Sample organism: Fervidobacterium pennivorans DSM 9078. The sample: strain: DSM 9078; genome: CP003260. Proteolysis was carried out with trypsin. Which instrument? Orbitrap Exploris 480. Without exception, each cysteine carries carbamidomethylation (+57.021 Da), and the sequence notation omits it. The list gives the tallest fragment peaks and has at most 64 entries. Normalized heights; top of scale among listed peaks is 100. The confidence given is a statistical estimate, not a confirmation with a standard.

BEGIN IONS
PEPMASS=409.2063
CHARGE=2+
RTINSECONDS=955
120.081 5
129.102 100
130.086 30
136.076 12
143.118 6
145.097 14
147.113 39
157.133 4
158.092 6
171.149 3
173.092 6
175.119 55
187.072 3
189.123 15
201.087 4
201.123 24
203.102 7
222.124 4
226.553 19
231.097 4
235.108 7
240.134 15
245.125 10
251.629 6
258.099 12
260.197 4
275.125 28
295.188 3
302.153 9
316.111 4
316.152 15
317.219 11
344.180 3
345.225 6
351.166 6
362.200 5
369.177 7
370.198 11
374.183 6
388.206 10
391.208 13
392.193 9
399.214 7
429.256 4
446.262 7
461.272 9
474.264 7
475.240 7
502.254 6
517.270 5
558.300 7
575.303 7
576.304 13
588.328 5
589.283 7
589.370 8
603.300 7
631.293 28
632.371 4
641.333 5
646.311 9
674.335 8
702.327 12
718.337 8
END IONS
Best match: VEDVAER - good, 95%
Precursor error: +0.4 ppm; Intensity explained: 17%; Source protein: NADH:ubiquinone oxidoreductase 27 kD subunit (Ferpe_2012, H9UEW6); Observed mass: 816.398 Da
Ions assigned: {"158.092": "y1-NH3", "175.119": "y1", "201.123": "a2", "316.152": "a3", "351.166": "y6-NH3^2", "474.264": "y4", "589.283": "y5", "718.337": "y6"}